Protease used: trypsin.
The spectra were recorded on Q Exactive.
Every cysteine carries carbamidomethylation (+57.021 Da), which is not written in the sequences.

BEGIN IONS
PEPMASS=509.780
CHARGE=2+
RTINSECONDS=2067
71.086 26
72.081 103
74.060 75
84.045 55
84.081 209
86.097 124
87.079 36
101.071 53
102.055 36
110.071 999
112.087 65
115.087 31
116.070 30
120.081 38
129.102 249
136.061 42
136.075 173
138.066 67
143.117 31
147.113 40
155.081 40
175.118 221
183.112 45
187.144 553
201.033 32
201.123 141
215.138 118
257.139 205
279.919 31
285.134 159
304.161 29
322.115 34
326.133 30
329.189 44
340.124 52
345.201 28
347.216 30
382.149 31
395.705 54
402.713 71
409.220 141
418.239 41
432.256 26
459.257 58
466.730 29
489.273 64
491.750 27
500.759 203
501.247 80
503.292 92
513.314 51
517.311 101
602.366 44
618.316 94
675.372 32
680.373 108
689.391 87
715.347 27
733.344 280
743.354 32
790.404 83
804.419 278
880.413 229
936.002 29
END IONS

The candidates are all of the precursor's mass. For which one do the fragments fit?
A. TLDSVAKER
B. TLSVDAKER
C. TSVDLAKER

It is A, TLDSVAKER.

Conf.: 0.99
Annotation:
72.08  Imm-V
74.06  a1
84.05  Imm-E-18
84.08  Imm-K-17
86.10  Imm-L/I
102.06  Imm-E
112.09  Imm-R-17
175.12  y1
187.14  a2
215.14  b2
304.16  y2
345.20  y6^2
402.71  y7^2
432.26  y3
459.26  y8^2
503.29  y4
602.37  y5
689.39  y6
804.42  y7
Likely interfering peptide: HFDETVNR/2 at m/z 509.24, with b2 285.13, y4 489.27, y5 618.32, y6 733.34, y7 880.41